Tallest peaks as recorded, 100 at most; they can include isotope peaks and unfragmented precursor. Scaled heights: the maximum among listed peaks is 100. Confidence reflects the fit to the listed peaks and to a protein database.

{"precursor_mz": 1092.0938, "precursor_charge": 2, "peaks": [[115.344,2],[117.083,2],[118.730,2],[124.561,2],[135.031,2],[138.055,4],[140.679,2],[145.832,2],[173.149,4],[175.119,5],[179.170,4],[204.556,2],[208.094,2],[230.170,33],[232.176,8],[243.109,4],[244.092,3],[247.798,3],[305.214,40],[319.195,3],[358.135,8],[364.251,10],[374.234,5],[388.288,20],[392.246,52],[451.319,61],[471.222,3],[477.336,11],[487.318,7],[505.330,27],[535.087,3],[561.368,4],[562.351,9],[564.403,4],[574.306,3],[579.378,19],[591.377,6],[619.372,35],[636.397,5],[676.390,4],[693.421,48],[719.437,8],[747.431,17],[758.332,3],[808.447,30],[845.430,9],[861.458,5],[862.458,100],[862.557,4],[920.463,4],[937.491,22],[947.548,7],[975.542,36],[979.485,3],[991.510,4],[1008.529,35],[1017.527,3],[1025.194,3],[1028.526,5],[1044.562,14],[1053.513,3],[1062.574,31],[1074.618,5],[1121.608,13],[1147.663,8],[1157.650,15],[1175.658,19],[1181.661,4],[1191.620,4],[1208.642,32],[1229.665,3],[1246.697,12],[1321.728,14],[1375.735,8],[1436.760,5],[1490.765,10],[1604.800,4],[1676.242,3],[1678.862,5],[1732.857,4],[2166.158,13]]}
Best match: [TMTpro]-SLNQDISLAEDNQK[TMTpro] (almost certain)
Modifications: a TMTpro tag on the N-terminus and a TMTpro tag on K14; Formula: C80[13C]14H157N21[15N]4O33; Share of listed intensity explained: 82%; Cleavages seen: 13 of 13; Protein match: Thyroid hormone receptor interactor 11 (Trip11, B2RY51); Residues: 406-419; Order not fixed by the main ion series: none
Labelled peaks:
862.458 b_5
451.319 y_1
392.246 b_1
693.421 y_3
305.214 tag ion
975.542 b_6
1008.529 y_6
619.372 b_3
1208.642 y_8
1062.574 b_7
808.447 y_4
505.330 b_2
937.491 y_5
579.378 y_2
1175.658 b_8
747.431 b_4
1157.650 b_8-H2O
1321.728 y_9
1044.562 b_7-H2O
1121.608 y_7
1246.697 b_9
477.336 a_2
1490.765 b_11
364.251 a_1
562.351 y_2-NH3
845.430 b_5-NH3
358.135 internal NQD
719.437 a_4
1375.735 b_10
1147.663 a_8
947.548 a_6
487.318 b_2-H2O
591.377 a_3
1678.862 y_12
1436.760 y_10
1604.800 b_12
1732.857 b_13
920.463 y_5-NH3
561.368 y_2-H2O
1191.620 y_8-NH3
243.109 internal NQ
676.390 y_3-NH3
1229.665 b_9-NH3
244.092 internal QD
471.222 internal LNQD

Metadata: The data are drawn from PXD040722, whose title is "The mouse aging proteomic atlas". organism=Mus musculus. Sample details: strain: C57BL/6J; genotype: wild type; mixed in run: ages 6, 15, 24 and 30 months. Cleavage enzyme: trypsin. Mass spectrometer: Orbitrap Fusion Lumos.